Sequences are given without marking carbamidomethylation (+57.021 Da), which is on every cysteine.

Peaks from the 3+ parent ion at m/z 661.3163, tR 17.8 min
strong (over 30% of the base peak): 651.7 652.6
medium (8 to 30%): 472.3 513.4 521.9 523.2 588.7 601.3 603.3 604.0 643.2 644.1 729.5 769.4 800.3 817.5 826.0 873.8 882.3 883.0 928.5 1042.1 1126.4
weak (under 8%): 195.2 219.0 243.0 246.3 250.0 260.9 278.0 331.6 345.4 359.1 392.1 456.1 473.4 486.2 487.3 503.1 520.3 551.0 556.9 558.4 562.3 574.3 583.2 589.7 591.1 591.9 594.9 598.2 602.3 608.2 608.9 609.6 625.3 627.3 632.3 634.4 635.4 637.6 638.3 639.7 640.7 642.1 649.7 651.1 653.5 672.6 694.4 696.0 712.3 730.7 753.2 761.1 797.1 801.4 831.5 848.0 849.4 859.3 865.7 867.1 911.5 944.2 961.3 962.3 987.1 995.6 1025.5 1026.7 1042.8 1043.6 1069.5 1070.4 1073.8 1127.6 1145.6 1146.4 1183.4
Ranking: {"SMLINHYKQNDDYQGR": "secure"}
PTMs: none; Formula: C84H128N26O28S; Backbone bonds with an ion: 9 of 15; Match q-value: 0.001; Protein: Putative Zn-dependent peptidase (C8U37_10732, A0A2T5ILG3); Residues: 352-367; Stretches of unproven order: S1-M2, H6-Y7, K8-N10, Y13-G15
Interpreted peaks: b2 219.0; y12+++ 513.4; y4 523.2; y9++ 562.3; y14+++ 588.7; b15+++ 603.3; y5 638.3; y11++ 712.3; y6 753.2; y12++ 769.4; y13++ 826.0; b7 859.3; y14++ 882.3

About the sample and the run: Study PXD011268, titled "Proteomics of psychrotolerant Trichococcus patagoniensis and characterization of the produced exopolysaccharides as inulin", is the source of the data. The sample was prepared from Trichococcus patagoniensis. The sample: strain: DSM 18806T; material: cells; treatment: growth at 0 °C; extract: French press lysate, in-gel tryptic digest; fraction: gel slice c. Protein digestion was performed with trypsin. The instrument in this experiment was LTQ Orbitrap; ions were fragmented by CID. Expect fragment mass errors of up to 0.5 m/z.